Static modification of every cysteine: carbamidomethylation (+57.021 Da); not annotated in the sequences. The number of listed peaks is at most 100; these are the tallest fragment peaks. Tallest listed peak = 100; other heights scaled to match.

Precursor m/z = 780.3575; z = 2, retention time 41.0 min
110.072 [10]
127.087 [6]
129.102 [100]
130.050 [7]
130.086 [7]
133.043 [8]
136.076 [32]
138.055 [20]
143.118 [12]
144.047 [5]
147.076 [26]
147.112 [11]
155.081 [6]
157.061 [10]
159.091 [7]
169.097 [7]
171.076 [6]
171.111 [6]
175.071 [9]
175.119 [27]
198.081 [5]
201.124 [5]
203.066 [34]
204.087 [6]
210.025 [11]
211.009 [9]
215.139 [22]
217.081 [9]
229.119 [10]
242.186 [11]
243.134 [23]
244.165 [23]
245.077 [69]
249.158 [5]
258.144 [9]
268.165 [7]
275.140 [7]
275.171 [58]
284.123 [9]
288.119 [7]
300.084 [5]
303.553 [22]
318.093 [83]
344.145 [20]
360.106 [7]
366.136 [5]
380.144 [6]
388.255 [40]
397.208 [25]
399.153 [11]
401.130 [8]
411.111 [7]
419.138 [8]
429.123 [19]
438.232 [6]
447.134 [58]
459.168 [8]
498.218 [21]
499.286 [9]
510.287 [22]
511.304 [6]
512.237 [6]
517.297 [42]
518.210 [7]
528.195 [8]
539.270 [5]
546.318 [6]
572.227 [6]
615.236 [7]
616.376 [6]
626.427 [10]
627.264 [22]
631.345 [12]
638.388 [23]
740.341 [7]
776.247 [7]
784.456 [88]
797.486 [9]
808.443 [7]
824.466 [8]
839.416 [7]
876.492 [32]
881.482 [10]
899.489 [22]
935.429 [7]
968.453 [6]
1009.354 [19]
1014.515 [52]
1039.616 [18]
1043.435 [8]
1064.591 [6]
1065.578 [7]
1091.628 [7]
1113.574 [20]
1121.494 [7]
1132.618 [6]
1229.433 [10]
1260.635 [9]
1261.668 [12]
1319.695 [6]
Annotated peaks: 147.08 (y1 +Q), 275.17 (y2 +K), 388.26 (y3 +L), 517.30 (y4 +E), 784.46 (y7 +PAV), 899.49 (y8 +D), 1014.52 (y9 +D), 1113.57 (y10 +V), 203.07 (b2 +SD), 318.09 (b3 +D), 447.13 (b4 +E), 776.25 (b7 +VDD), 130.05 (y1-NH3), 258.14 (y2-NH3), 499.29 (y4-H2O), 881.48 (y8-H2O), 300.08 (b3-H2O), 429.12 (b4-H2O), 528.20 (b5-H2O), 175.07 (a2), 419.14 (a4), 268.17 (internal-PAV), 284.12 (internal-DPA), 344.15 (internal-DEV), 360.11 (internal-DDE), 397.21 (internal-PAVE), 399.15 (internal-DDPA), 459.17 (internal-DDEV), 638.39 (internal-PAVELK)
Best hit: SDDEVDDPAVELKQ
Chance of being right: 99%
Mods: none; Calculated mass: 1558.6999 Da; Share of listed intensity explained: 45%; Bonds covered: 10 of 13; Species: Homo sapiens; Neutral mass: 1558.700 Da

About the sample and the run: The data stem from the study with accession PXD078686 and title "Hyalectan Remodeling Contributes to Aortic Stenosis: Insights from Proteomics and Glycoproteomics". The origin of the sample is Homo sapiens. The sample: material: aortic valve leaflet; extract: 4 M guanidine hydrochloride extract (core matrisome), deglycosylated. Peptides were generated by digestion with trypsin. Note that the data were acquired on Q Exactive HF with HCD fragmentation.